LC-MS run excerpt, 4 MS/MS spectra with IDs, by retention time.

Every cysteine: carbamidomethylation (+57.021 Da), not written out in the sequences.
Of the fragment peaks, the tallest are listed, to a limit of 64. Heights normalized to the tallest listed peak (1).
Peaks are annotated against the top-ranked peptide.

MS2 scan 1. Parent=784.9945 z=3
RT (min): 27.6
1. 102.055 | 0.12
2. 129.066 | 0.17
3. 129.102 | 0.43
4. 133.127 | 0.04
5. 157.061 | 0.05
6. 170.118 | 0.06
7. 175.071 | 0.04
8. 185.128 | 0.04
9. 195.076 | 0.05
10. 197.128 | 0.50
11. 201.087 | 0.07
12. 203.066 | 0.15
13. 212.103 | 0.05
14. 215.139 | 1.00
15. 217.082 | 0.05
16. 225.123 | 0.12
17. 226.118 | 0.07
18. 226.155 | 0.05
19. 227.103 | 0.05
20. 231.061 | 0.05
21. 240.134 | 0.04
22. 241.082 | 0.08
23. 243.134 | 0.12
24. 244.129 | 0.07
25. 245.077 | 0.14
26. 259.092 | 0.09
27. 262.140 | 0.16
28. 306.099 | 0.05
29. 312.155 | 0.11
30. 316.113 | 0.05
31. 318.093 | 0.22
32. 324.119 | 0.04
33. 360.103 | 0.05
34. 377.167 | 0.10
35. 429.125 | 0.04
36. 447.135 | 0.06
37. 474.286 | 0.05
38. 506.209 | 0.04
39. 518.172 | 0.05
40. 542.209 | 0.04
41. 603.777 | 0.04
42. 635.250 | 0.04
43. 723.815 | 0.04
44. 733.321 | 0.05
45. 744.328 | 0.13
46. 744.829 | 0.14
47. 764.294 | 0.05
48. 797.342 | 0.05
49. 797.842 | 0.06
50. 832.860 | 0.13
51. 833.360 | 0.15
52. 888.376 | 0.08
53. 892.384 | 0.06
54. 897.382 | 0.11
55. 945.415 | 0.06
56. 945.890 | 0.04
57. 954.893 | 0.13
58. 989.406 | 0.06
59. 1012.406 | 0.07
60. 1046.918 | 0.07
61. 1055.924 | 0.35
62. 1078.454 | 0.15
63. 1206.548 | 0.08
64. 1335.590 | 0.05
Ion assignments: y2+ +KD (262.140), y3+ +D (377.167), y4+ +E (506.209), y5+ +E (635.250), y6+ +E (764.294), y7+ +K (892.384), y9+ +GE (1078.454), y10+ +K (1206.548), y10++ (603.777), y11+ +E (1335.590), y13++ +EE (797.342), y14++ +A (832.860), y15++ +E (897.382), y16++ +D (954.893), y17++ +D (1012.406), y18++ +S (1055.924), b2+ +EI (243.134), y2-H2O+ (244.129), y12-H2O++ (723.815), y15-H2O++ (888.376), y16-H2O++ (945.890), y18-H2O++ (1046.918), b2-H2O+ (225.123), b3-H2O+ (312.155), b5-H2O+ (542.209), a1+ (102.055), a2+ (215.139), internal SD-CO (175.071), internal EA (201.087), internal SD (203.066), internal DE-CO (217.082), internal DD (231.061), internal EE-H2O (241.082), internal DE (245.077), internal EE (259.092), internal DEA (316.113), internal SDD (318.093), internal DDE (360.103), internal SDDE (447.135), y13++ 13C (797.842), y14++ 13C (833.360)
Putative peptide: EISDDEAEEEKGEKEEEDKD (confidence 0.99)

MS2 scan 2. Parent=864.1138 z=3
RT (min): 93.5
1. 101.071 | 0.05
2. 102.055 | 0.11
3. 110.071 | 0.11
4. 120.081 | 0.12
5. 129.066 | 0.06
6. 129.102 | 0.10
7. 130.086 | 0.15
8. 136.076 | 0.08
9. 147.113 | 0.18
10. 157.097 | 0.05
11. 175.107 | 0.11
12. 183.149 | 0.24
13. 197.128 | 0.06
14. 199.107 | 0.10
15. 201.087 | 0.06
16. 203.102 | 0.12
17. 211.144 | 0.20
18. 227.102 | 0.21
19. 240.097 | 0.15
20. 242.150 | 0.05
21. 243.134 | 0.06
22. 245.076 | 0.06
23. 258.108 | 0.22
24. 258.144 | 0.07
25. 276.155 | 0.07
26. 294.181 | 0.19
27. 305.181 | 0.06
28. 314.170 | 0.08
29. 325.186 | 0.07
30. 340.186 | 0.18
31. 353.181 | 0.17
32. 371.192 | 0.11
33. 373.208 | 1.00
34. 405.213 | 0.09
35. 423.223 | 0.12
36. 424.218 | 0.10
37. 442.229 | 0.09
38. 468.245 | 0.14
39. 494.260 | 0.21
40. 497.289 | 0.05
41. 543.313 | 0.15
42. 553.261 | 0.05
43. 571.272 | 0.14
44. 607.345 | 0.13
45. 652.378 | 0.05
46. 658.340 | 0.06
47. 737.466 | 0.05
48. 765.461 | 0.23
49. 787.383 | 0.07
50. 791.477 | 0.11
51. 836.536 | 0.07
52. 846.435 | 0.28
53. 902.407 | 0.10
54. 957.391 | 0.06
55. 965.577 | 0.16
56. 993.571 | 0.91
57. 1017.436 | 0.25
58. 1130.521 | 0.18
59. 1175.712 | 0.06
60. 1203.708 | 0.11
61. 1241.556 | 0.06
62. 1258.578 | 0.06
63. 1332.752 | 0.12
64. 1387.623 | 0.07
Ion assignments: y1+ +K (147.113), y2+ +E (276.155), y3+ +P (373.208), y5+ +GL (543.313), y6+ +D (658.340), y7+ +E (787.383), y8+ +D (902.407), y9+ +D (1017.436), y10+ +L (1130.521), y11+ +Q (1258.578), y12+ +E (1387.623), b2+ +TT (203.102), b6+ (652.378), b7+ +I (765.461), b9+ +VE (993.571), b9++ (497.289), b11+ +PL (1203.708), b12+ +E (1332.752), y1-H2O+ (129.102), y1-NH3+ (130.086), y2-H2O+ (258.144), y11-NH3+ (1241.556), a2+ (175.107), a7+ (737.466), a9+ (965.577), a11+ (1175.712), internal PL-CO (183.149), internal PV (197.128), internal TP (199.107), internal PL (211.144), internal EP (227.102), internal EQ-H2O (240.097), internal QL (242.150), internal LE (243.134), internal DE (245.076), internal EQ (258.108), internal EPL (340.186), internal LEQ-H2O (353.181), internal LEQ (371.192), internal PLEQ (468.245), imm(Q) (101.071), imm(E) (102.055)
Putative peptide: TTPRPVIVEPLEQLDDEDGLPEK (confidence 0.99)
From protein: Splicing factor, proline- and glutamine-rich (SFPQ, P23246)

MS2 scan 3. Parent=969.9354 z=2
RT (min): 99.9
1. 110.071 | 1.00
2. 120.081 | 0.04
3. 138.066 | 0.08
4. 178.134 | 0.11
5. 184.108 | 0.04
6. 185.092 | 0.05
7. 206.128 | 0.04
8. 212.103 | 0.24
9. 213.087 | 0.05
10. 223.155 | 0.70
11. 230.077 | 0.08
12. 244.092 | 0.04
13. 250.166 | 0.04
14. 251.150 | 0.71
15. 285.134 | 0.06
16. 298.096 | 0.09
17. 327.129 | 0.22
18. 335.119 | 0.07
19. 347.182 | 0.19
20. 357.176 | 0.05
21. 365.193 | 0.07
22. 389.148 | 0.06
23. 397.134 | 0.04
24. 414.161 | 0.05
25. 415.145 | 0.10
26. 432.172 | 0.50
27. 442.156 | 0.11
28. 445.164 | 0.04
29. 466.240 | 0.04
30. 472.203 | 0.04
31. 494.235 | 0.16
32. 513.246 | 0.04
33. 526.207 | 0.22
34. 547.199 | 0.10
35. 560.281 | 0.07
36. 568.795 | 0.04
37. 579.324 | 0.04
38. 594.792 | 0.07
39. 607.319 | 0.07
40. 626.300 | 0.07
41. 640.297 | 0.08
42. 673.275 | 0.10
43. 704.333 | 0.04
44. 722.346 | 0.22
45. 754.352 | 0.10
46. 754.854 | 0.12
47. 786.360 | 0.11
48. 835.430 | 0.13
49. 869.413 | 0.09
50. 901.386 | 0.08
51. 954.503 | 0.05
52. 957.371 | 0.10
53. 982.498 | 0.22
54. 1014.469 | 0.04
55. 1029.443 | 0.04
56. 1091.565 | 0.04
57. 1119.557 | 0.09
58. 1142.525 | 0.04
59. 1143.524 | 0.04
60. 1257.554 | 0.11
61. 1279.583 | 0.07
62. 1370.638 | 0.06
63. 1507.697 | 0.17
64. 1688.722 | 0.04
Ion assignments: y3+ +NDS (335.119), y4+ +P (432.172), y5+ +D (547.199), y8+ +HCI (957.371), y14+ (1688.722), b2+ +HL (251.150), b3+ +N (365.193), b4+ +E (494.235), b5+ +I (607.319), b6+ +D (722.346), b7+ +L (835.430), b8+ +F (982.498), b9+ +H (1119.557), b9++ (560.281), b10+ +C (1279.583), b10++ (640.297), b12+ +ID (1507.697), b12++ (754.352), y4-H2O+ (414.161), y4-NH3+ (415.145), b3-H2O+ (347.182), b6-H2O+ (704.333), a2+ (223.155), a4+ (466.240), a5+ (579.324), a8+ (954.503), a9+ (1091.565), internal PN-CO (184.108), internal DP-CO (185.092), internal PN (212.103), internal DP (213.087), internal ND (230.077), internal NE (244.092), internal FH (285.134), internal HC (298.096), internal DPN (327.129), internal LNE (357.176), internal CID (389.148), internal DPND (442.156), internal FHC (445.164), internal NEID (472.203), internal DLFH (513.246), internal HCID (526.207), imm(H) (110.071), imm(F) (120.081), b12++ 13C (754.854)
Putative peptide: HLNEIDLFHCIDPNDS (confidence 0.99)
From protein: Prostaglandin E synthase 3 (PTGES3, Q15185)

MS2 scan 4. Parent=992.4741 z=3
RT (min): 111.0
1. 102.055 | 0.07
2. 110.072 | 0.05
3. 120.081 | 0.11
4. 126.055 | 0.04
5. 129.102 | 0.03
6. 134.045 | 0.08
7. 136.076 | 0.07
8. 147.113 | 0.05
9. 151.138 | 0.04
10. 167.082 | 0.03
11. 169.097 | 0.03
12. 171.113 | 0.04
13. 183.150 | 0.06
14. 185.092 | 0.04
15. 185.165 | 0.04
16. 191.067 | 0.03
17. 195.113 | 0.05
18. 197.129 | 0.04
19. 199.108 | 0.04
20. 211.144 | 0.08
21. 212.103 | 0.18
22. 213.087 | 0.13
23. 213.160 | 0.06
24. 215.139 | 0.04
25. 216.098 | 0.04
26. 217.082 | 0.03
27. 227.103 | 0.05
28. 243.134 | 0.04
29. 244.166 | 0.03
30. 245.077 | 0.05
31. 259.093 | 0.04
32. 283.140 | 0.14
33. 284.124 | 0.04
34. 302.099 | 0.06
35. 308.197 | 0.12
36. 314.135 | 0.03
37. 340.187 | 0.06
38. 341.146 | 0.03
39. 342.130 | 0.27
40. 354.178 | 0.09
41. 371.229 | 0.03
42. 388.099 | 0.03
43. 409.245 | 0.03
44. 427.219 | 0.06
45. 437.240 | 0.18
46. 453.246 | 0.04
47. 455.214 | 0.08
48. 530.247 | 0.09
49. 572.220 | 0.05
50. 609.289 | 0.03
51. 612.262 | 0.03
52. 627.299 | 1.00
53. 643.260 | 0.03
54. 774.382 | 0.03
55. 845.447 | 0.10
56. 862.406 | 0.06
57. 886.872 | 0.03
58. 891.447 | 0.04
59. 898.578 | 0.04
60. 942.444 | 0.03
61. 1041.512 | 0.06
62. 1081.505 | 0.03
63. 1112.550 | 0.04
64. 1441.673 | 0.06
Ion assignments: y1+ +D (134.045), y2+ +G (191.067), y5+ +PLE (530.247), y6+ +P (627.299), y10+ (1081.505), b2+ +LG (171.113), b9+ (942.444), b10+ +V (1041.512), b11+ +A (1112.550), b14+ +AEE (1441.673), y3-H2O+ (302.099), y6-H2O+ (609.289), internal PNA (283.140), internal IPP (308.197), internal EIP (340.187), internal EPN (341.146), internal PDE (342.130), internal PNAA (354.178), internal EIPP (437.240), internal PNAAV (453.246), internal PDEI (455.214), imm(E) (102.055)
Putative peptide: LGLGIDEDEVAAEEPNAAVPDEIPPLEGD at M+1 (confidence 0.90)
From protein: Heat shock protein HSP 90-beta (HSP90AB1, P08238)

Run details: The origin of the sample is Homo sapiens. Fragmentation mode: HCD.